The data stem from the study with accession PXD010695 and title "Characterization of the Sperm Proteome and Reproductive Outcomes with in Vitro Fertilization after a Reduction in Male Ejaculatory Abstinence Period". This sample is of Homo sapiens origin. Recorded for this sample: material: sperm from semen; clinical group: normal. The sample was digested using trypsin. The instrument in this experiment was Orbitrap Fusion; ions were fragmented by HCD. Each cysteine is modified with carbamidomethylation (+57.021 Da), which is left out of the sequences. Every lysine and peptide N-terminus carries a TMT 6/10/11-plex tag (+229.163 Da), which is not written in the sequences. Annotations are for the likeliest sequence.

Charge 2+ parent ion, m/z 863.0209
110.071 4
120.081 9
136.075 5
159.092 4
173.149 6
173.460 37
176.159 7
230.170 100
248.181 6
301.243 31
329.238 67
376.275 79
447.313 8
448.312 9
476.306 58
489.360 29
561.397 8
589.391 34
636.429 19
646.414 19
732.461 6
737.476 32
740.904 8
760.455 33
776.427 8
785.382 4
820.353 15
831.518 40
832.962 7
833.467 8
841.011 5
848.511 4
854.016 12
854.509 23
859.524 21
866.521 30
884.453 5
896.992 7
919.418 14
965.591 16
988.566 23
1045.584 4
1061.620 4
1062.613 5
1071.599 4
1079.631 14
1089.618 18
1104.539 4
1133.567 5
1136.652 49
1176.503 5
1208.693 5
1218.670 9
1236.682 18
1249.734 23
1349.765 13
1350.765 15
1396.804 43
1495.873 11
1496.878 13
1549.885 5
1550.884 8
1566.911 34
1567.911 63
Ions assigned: 120.08 [imm(F)], 230.17 [intact tag], 301.24 [a1], 329.24 [b1], 376.28 [y1], 448.31 [a2], 476.31 [b2], 489.36 [y2], 561.40 [a3], 589.39 [b3], 636.43 [y3], 646.41 [b4], 732.46 [a5], 737.48 [y4], 760.46 [b5], 848.51 [y5-H2O], 854.02 [parent-H2O²⁺], 854.51 [parent-NH3²⁺], 859.52 [b6], 866.52 [y5], 965.59 [y6], 988.57 [b7], 1061.62 [y7-H2O], 1062.61 [y7-NH3], 1071.60 [b8-H2O], 1079.63 [y7], 1089.62 [b8], 1136.65 [y8], 1208.69 [a9], 1218.67 [b9-H2O], 1236.68 [b9], 1249.73 [y9], 1349.77 [b10], 1350.77 [b10 M+1], 1396.80 [y10]
Best match: VFLGNVETFIK (0.99)
Mods: only the fixed ones; Theoretical neutral mass: 1724.0278 Da; Precursor mass error: -0.3 ppm; Explained intensity: 72%; Bonds covered: 10 of 10; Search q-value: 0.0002; Protein match: Elongator complex protein 1 (ELP1, O95163); Organism: Homo sapiens